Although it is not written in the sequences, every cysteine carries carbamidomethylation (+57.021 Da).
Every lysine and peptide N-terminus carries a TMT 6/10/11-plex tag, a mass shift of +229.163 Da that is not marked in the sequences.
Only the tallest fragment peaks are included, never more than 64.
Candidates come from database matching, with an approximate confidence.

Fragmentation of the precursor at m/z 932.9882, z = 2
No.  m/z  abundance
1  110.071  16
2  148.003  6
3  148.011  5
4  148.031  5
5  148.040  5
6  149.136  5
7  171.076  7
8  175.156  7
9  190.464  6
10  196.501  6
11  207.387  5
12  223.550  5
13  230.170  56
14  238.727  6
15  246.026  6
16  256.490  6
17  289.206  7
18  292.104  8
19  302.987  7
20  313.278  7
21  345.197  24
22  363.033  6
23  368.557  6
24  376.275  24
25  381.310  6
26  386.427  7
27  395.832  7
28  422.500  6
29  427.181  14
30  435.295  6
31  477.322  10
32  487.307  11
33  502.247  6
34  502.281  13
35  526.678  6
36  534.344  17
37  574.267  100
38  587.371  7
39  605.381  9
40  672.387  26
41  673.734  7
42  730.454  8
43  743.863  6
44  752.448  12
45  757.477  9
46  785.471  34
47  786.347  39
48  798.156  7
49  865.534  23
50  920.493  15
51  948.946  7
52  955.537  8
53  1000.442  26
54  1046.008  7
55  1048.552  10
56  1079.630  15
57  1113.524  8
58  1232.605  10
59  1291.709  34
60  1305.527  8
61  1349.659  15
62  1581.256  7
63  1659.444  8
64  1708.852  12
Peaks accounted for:
y1: 376.275
y2: 477.322
y3: 534.344
y4: 605.381
y5: 752.448
y6: 865.534
y8: 1079.630
y10: 1291.709
b1: 345.197
b3: 574.267
b5: 786.347
b7: 1000.442
b8: 1113.524
y4-H2O: 587.371
int. DPDV: 427.181
cleaved tag: 230.170
Ranking:
- DNDPDVDLFAGTK | almost certain
PTMs: only the fixed ones
Formula: C76[13C]8H131N17[15N]2O28
Error: -0.1 ppm
Intensity explained: 51%
Backbone bonds with an ion: 9 of 12
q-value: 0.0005
Protein match: WASH complex subunit 2 (Washc2, Q6PGL7)
Position in protein: 850-862
Precursor neutral mass: 1863.962 Da

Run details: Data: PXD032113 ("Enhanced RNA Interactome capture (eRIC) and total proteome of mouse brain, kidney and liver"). Material from Mus musculus was analysed. The sample: strain: C57BL/6J; genotype: wild type. Proteolysis was carried out with trypsin. MS used: Orbitrap Fusion Lumos.